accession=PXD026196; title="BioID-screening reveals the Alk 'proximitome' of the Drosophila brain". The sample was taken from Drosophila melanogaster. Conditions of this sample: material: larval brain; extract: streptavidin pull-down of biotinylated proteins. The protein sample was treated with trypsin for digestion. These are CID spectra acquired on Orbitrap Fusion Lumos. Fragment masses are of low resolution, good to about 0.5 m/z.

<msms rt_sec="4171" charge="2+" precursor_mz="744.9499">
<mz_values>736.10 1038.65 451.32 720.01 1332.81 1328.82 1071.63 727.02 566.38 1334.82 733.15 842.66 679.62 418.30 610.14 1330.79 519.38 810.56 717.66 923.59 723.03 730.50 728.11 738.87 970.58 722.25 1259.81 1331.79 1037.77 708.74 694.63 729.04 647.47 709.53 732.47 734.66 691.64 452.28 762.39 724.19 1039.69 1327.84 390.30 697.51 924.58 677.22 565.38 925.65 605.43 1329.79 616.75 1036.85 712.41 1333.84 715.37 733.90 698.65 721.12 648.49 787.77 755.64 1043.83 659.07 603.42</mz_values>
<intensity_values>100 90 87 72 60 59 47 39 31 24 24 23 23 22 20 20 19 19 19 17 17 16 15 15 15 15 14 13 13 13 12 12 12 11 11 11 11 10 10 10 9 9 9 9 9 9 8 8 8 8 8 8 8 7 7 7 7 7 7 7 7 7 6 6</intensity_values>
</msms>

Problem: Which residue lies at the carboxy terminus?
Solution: It is lysine (K).

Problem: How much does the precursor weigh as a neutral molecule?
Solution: It comes to 1487.885 Da, via (m/z − 1.00728) × 2.

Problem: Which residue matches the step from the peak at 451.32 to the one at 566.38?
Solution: Observed difference: 115.06. Matching residue: aspartate (D). Residue mass: 115.03.

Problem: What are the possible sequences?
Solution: (tmtpro)-LTQYIDK(tmtpro) (high, 98%)

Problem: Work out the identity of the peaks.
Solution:
451.32: y1
566.38: y2
842.66: y4
970.58: y5
1071.63: y6
418.30: b1
519.38: b2
647.47: b3
810.56: b4
923.59: b5
1038.65: b6
390.30: a1
736.10: parent-H2O^2
452.28: y1 iso1
924.58: b5 iso1
1039.69: b6 iso1

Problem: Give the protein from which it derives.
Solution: Calcium/calmodulin-dependent protein kinase type II alpha chain (CaMKII, Q00168), residues 477 to 483.

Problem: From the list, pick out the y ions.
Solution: y1, y2, y4, y5 and y6.